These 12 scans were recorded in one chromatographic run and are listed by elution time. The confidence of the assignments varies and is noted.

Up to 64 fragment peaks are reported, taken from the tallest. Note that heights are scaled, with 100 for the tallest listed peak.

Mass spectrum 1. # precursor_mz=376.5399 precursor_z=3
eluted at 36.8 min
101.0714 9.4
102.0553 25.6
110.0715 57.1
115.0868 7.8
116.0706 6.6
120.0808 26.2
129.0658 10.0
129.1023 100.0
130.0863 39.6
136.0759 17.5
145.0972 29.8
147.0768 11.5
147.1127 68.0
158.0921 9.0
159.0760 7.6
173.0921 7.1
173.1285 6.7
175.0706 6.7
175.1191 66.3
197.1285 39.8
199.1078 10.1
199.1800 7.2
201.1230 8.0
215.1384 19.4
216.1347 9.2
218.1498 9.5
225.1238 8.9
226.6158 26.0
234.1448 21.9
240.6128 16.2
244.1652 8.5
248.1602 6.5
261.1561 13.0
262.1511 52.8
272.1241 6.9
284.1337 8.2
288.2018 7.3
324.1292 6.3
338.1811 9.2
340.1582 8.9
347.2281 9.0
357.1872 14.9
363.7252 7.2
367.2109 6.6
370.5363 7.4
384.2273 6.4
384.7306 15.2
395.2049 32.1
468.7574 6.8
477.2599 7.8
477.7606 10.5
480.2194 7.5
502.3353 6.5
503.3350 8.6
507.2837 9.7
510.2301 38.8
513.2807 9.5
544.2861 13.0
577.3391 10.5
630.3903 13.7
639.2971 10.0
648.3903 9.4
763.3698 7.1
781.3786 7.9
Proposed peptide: [+27.9949]-KDAHSTLLSK
Match confidence: 50%
Competing matches: K[+27.9949]DAHSTLLSK (confidence 30%)
Too few site-determining ions to place the modification firmly.
Annotation, assuming the first:
110.0715 Imm-H
129.1023 a(1)
130.0863 y(1)-NH3
147.1127 y(1)
216.1347 y(2)-H2O
234.1448 y(2)
240.6128 b(4)²⁺
272.1241 b(2)
324.1292 internal DAH
347.2281 y(3)
370.5363 precursor-H2O³⁺
384.2273 y(7)-H2O²⁺
477.2599 y(9)-H2O²⁺
480.2194 b(4)
648.3903 y(6)
763.3698 b(7)-H2O
781.3786 b(7)

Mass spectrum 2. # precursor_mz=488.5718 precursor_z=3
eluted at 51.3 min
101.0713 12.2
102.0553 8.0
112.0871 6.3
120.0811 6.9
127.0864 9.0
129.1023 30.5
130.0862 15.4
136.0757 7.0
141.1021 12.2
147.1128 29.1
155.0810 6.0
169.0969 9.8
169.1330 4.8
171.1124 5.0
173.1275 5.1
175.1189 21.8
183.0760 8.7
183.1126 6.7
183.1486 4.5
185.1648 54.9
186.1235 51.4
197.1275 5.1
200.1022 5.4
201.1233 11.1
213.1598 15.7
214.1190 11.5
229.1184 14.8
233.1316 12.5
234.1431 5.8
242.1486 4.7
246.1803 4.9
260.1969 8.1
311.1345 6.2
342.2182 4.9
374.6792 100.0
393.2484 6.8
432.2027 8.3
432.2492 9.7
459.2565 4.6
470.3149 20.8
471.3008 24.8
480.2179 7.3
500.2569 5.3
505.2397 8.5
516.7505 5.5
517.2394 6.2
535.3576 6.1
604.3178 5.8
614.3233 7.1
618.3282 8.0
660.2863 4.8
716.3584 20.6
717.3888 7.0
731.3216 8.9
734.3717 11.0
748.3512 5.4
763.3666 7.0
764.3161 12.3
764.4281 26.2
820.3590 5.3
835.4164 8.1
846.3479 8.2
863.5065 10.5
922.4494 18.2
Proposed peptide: NVEAQSTEEMVVK
Match confidence: 75%
Annotation:
101.0713 Imm-Q
102.0553 Imm-E
129.1023 y(1)-H2O
130.0862 y(1)-NH3
147.1128 y(1)
173.1275 y(3)²⁺
186.1235 a(2)
214.1190 b(2)
246.1803 y(2)
459.2565 y(4)-NH3
516.7505 y(9)-H2O²⁺
517.2394 y(9)-NH3²⁺
716.3584 y(6)-H2O
734.3717 y(6)
835.4164 y(7)
922.4494 y(8)

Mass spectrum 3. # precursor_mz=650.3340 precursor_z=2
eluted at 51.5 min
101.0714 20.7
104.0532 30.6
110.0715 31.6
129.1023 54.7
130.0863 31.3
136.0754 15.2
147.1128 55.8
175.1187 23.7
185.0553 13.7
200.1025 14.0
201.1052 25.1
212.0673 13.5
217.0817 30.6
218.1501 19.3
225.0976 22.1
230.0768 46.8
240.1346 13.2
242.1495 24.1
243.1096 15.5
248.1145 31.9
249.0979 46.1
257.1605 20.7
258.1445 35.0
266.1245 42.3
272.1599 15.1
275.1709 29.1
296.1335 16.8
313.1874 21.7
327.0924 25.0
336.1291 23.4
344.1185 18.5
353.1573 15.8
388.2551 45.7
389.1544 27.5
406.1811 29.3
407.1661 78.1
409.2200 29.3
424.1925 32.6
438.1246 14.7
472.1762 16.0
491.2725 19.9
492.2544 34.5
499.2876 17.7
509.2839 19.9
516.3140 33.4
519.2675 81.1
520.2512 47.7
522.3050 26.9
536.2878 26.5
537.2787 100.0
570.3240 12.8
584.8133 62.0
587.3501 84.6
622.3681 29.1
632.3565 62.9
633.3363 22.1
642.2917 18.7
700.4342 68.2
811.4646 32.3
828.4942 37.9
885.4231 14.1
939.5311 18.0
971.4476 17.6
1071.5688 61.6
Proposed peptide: N[+0.9840]NNQQLAQLQK
Match confidence: 55%
Competing matches: NN[+0.9840]NQQLAQLQK (confidence 35%); NNN[+0.9840]QQLAQLQK (confidence 10%)
Too few site-determining ions to place the modification firmly.
Annotation, assuming the first:
101.0714 Imm-Q
129.1023 y(1)-H2O
130.0863 y(1)-NH3
147.1128 y(1)
212.0673 b(2)-H2O
230.0768 b(2)
257.1605 y(2)-H2O
258.1445 y(2)-NH3
275.1709 y(2)
313.1874 internal QLA
327.0924 b(3)-NH3
344.1185 b(3)
388.2551 y(3)
472.1762 b(4)
499.2876 y(4)-NH3
516.3140 y(4)
570.3240 y(5)-NH3
587.3501 y(5)
700.4342 y(6)
811.4646 y(7)-NH3
828.4942 y(7)
939.5311 y(8)-NH3

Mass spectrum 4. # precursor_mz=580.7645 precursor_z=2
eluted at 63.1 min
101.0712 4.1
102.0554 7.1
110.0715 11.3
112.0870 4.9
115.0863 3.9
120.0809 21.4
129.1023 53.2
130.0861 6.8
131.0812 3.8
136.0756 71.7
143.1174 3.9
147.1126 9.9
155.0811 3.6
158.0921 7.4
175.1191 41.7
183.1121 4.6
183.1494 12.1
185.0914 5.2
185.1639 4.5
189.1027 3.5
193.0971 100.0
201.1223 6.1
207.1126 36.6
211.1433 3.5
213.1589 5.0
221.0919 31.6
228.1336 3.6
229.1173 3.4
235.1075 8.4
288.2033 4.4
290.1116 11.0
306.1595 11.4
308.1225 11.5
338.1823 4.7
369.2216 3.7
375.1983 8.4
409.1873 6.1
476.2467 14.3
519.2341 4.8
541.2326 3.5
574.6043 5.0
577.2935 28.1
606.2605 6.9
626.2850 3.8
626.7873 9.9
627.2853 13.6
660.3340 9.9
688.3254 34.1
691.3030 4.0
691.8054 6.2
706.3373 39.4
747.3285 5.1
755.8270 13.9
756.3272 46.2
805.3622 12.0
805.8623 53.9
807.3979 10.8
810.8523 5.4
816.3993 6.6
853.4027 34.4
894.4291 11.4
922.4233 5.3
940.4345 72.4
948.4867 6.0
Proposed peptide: GYSFT[+27.9949]TTAER
Match confidence: 90%
Annotation:
102.0554 Imm-E
112.0870 Imm-R-NH3
120.0809 Imm-F
136.0756 Imm-Y
158.0921 y(1)-NH3
175.1191 y(1)
193.0971 a(2)
207.1126 internal SF-CO
221.0919 b(2)
235.1075 internal SF
290.1116 b(3)-H2O
308.1225 b(3)
375.1983 y(3)
476.2467 y(4)
577.2935 y(5)
688.3254 y(6)-H2O
706.3373 y(6)
853.4027 y(7)
922.4233 y(8)-H2O
940.4345 y(8)

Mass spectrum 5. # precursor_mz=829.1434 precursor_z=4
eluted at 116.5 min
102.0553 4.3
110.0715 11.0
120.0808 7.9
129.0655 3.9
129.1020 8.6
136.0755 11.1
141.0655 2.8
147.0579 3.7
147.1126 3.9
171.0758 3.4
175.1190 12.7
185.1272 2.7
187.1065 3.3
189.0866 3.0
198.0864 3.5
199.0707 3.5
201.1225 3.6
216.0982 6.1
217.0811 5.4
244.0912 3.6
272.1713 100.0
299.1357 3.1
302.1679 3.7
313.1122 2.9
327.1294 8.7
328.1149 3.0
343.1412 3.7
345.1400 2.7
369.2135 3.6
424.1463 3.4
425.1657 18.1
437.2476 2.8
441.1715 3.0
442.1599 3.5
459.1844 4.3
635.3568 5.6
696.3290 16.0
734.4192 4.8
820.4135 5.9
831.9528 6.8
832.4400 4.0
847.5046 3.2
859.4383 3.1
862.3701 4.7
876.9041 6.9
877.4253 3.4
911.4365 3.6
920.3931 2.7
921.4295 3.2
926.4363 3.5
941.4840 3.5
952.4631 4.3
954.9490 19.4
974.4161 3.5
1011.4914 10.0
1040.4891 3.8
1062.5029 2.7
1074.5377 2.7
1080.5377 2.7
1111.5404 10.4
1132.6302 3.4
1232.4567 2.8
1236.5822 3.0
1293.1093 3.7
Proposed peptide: AGSENPSISLHVIGLN[+0.9840]GPTHDLEM[+15.9949]MPPDDPR
Match confidence: 40%
Competing matches: AGSENPSISLHVIGLN[+0.9840]GPTHDLEMM[+15.9949]PPDDPR (confidence 40%)
Too few site-determining ions to place the modification firmly.
Annotation, assuming the first:
102.0553 Imm-E
110.0715 Imm-H
129.0655 b(2)
175.1190 y(1)
189.0866 internal SE-CO
198.0864 b(3)-H2O
199.0707 internal SE-H2O
201.1225 internal SI
216.0982 b(3)
217.0811 internal SE
244.0912 internal EN
272.1713 y(2)
299.1357 internal NPS
327.1294 b(4)-H2O
328.1149 internal PDD
345.1400 b(4)
425.1657 internal PPDD
437.2476 internal SLHV
441.1715 b(5)-H2O
442.1599 b(5)-NH3
459.1844 b(5)
696.3290 y(6)
862.3701 y(15)²⁺
952.4631 y(26)³⁺
974.4161 y(8)
1062.5029 y(29)³⁺

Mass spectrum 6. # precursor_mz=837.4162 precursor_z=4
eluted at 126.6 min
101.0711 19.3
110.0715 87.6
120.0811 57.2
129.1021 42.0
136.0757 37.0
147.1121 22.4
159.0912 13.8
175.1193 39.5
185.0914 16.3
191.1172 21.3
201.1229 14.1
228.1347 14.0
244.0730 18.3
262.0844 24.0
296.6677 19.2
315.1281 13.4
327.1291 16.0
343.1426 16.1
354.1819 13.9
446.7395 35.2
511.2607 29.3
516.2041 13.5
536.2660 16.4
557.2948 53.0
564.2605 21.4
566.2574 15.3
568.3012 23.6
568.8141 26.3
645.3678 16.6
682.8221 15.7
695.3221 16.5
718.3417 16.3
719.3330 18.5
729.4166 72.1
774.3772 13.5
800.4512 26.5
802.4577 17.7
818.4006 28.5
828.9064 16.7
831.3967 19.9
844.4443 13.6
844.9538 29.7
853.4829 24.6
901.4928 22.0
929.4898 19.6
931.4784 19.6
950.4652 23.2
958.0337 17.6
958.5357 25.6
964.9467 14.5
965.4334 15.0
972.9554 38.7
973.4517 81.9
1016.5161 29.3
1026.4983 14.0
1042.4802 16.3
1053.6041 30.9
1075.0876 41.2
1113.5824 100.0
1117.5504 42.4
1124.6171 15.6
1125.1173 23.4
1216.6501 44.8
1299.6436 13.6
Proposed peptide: AFNN[+0.9840]KGDGPYSLVAVINSAQDAPSEAPTEVGVK
Match confidence: 40%
Competing matches: AFN[+0.9840]NKGDGPYSLVAVINSAQDAPSEAPTEVGVK (confidence 40%)
Too few site-determining ions to place the modification firmly.
Annotation, assuming the first:
101.0711 Imm-Q
120.0811 Imm-F
129.1021 y(1)-H2O
136.0757 Imm-Y
147.1121 y(1)
191.1172 a(2)
315.1281 internal AQD
327.1291 internal GDGP
557.2948 y(11)²⁺
682.8221 b(13)²⁺
718.3417 b(14)²⁺
729.4166 y(7)
800.4512 y(8)
929.4898 y(9)
1016.5161 y(10)
1113.5824 y(11)
1117.5504 b(22)²⁺
1299.6436 y(13)

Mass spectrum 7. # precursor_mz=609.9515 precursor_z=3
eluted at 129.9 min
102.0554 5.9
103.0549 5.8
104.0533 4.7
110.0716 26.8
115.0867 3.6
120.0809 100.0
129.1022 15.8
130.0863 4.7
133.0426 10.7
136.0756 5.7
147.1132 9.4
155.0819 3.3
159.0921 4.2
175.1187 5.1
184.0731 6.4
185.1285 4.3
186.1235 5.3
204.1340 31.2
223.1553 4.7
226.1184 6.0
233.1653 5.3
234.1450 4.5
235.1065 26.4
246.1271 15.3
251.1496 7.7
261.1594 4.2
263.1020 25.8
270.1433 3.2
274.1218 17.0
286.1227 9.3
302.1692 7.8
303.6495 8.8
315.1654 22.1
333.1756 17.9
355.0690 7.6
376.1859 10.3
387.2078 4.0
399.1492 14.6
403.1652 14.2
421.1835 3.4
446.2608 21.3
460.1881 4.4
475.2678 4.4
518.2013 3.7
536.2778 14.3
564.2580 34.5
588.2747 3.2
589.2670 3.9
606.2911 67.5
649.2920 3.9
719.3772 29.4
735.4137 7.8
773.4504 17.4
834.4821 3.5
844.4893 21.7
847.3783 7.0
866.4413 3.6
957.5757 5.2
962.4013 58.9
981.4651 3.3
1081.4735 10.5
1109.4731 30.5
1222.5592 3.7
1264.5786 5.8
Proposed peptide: not identified

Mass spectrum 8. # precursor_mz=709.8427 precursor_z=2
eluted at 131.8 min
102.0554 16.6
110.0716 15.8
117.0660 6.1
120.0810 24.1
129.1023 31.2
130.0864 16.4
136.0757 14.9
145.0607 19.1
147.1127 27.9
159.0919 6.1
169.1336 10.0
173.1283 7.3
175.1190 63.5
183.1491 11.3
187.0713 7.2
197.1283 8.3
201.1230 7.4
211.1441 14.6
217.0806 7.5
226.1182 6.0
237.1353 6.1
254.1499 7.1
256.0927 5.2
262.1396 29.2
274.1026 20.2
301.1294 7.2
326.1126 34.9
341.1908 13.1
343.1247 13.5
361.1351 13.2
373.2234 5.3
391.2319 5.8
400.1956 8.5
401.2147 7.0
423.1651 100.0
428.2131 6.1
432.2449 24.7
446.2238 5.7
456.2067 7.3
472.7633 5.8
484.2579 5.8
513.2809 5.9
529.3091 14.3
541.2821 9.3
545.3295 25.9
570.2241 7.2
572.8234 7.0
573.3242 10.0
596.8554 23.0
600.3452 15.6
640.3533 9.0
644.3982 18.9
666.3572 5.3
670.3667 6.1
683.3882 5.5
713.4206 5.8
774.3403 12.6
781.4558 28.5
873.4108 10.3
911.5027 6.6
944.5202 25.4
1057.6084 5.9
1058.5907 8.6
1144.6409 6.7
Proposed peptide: LPVGFTFSFPC[+47.9847]R
Match confidence: 40%
Annotation:
120.0810 Imm-F
175.1190 y(1)
183.1491 a(2)
211.1441 b(2)
254.1499 internal PVG
326.1126 y(2)
401.2147 internal PVGF
423.1651 y(3)

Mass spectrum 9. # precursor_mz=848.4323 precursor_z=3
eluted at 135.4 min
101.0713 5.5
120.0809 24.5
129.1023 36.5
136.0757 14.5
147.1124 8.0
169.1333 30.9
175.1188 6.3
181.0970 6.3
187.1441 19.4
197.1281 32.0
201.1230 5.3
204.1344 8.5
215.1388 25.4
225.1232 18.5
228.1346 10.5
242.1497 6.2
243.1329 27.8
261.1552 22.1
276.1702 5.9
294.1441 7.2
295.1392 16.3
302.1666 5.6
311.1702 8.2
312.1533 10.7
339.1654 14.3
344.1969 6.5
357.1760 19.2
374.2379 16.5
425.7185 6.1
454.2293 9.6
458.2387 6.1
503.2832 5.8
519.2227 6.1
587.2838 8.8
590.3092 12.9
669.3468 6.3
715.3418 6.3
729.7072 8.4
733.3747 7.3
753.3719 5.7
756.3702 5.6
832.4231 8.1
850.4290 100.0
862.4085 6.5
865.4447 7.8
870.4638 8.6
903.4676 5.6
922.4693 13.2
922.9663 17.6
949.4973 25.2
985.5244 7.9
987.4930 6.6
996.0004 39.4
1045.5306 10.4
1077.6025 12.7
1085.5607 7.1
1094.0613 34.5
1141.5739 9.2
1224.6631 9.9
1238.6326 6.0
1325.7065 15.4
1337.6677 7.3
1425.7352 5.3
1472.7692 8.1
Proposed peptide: [+27.9949]-TLNPVFNEQFTFKVPYSELGGK
Match confidence: 70%
Competing matches: T[+27.9949]LNPVFNEQFTFKVPYSELGGK (confidence 15%)
Too few site-determining ions to place the modification firmly.
Annotation, assuming the first:
101.0713 Imm-Q
120.0809 Imm-F
129.1023 y(1)-H2O
136.0757 Imm-Y
147.1124 y(1)
169.1333 internal PV-CO
197.1281 internal PV
204.1344 y(2)
215.1388 a(2)
225.1232 b(2)-H2O
228.1346 internal LN
243.1329 b(2)
261.1552 y(3)
276.1702 internal FK
311.1702 internal NPV
339.1654 b(3)-H2O
344.1969 internal PVF
357.1760 b(3)
374.2379 y(4)
425.7185 y(8)²⁺
454.2293 b(4)
458.2387 internal NPVF
503.2832 y(5)
519.2227 internal FNEQ
587.2838 internal PVFNE
590.3092 y(6)
715.3418 internal PVFNEQ
729.7072 y(19)³⁺
753.3719 y(7)
832.4231 y(8)-H2O
850.4290 y(8)
865.4447 y(15)²⁺
922.4693 y(16)²⁺
922.9663 y(16)²⁺ 13C
949.4973 y(9)
987.4930 y(17)-NH3²⁺
996.0004 y(17)²⁺
1045.5306 y(18)²⁺
1077.6025 y(10)
1085.5607 y(19)-NH3²⁺
1094.0613 y(19)²⁺
1224.6631 y(11)
1325.7065 y(12)
1472.7692 y(13)

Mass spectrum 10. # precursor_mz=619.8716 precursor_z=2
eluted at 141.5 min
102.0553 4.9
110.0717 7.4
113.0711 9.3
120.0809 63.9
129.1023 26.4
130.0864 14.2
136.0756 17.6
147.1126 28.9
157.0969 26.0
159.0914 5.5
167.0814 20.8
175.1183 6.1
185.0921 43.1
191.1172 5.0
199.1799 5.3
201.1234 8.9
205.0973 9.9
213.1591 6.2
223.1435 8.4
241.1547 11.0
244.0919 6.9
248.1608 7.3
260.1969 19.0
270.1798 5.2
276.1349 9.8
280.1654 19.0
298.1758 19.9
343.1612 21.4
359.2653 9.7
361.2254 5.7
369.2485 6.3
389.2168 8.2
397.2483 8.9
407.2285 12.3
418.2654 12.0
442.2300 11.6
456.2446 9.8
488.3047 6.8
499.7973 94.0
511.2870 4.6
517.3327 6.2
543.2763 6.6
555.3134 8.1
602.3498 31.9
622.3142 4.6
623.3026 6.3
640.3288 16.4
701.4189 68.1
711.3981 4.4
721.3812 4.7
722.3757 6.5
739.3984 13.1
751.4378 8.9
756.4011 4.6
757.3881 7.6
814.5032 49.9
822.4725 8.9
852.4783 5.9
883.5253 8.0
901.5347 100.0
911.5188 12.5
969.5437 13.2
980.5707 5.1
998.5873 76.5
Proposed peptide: [+27.9949]-VLPSIVNEVLK
Match confidence: 85%
Annotation:
102.0553 Imm-E
129.1023 y(1)-H2O
130.0864 y(1)-NH3
147.1126 y(1)
157.0969 internal PS-CO
167.0814 internal PS-H2O
185.0921 internal PS
201.1234 internal SI
213.1591 a(2)
223.1435 b(2)-H2O
241.1547 b(2)
244.0919 internal NE
260.1969 y(2)
280.1654 internal LPS-H2O
298.1758 internal LPS
343.1612 internal VNE
359.2653 y(3)
407.2285 b(4)-H2O
442.2300 internal VNEV
456.2446 internal IVNE
488.3047 y(4)
499.7973 y(9)²⁺
511.2870 internal PSIVN
602.3498 y(5)
640.3288 internal PSIVNE
701.4189 y(6)
751.4378 b(7)
814.5032 y(7)
883.5253 y(8)-H2O
901.5347 y(8)
980.5707 y(9)-H2O
998.5873 y(9)

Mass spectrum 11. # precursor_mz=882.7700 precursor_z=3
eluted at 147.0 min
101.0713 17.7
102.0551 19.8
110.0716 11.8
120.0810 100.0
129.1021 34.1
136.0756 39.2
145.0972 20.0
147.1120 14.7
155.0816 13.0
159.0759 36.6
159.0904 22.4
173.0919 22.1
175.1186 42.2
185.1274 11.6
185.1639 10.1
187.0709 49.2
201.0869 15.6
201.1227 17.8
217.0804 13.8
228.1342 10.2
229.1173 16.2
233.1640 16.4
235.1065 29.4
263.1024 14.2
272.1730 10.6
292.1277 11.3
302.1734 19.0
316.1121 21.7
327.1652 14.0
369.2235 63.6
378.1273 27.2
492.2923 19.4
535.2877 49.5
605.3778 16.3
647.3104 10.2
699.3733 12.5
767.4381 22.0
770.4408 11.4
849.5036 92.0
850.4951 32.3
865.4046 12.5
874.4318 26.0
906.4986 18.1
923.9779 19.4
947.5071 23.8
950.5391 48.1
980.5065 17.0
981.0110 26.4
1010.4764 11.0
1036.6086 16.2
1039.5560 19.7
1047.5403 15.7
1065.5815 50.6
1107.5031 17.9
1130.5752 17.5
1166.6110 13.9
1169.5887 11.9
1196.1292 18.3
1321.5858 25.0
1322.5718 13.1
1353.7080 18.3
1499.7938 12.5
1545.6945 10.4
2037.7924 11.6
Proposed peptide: DAEASNVLVGEVDFLDTPFIAFVR with a sodium ion in place of a proton (+21.982 Da) (unlocalised)
Match confidence: 90%
Annotation:
102.0551 Imm-E
120.0810 Imm-F
159.0759 a(2)
175.1186 y(1)
187.0709 b(2)
316.1121 b(3)
492.2923 y(4)
605.3778 y(5)
849.5036 y(7)
874.4318 y(15)²⁺
923.9779 y(16)²⁺
950.5391 y(8)
980.5065 y(17)²⁺
981.0110 y(17)²⁺ 13C
1065.5815 y(9)
1107.5031 b(11)
1130.5752 y(20)²⁺
1321.5858 b(13)

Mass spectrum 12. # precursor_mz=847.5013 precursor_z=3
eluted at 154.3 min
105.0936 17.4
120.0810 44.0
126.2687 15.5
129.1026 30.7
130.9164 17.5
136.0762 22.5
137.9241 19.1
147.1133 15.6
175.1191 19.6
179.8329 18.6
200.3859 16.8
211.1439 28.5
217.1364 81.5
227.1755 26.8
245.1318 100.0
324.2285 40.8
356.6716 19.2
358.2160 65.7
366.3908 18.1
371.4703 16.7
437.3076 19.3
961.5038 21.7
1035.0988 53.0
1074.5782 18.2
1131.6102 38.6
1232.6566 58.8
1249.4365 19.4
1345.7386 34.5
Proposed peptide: MLILPLIISSLITGLSGLDAKASGR selected as M+1
Match confidence: 90%
Annotation:
175.1191 y(1)
211.1439 internal LP
217.1364 a(2)
227.1755 internal LI
245.1318 b(2)
324.2285 internal ILP
358.2160 b(3)
961.5038 y(10)
1035.0988 y(21)²⁺
1074.5782 y(11)
1131.6102 y(12)
1232.6566 y(13)
1345.7386 y(14)

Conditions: The sample comes from Mus musculus. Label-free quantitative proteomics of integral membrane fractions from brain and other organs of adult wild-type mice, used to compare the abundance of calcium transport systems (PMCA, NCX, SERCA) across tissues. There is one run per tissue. Experimental condition: genotype: wild type; material: forebrain; extract: integral membrane fraction (carbonate-extracted); time: adult. Digestion enzyme: trypsin.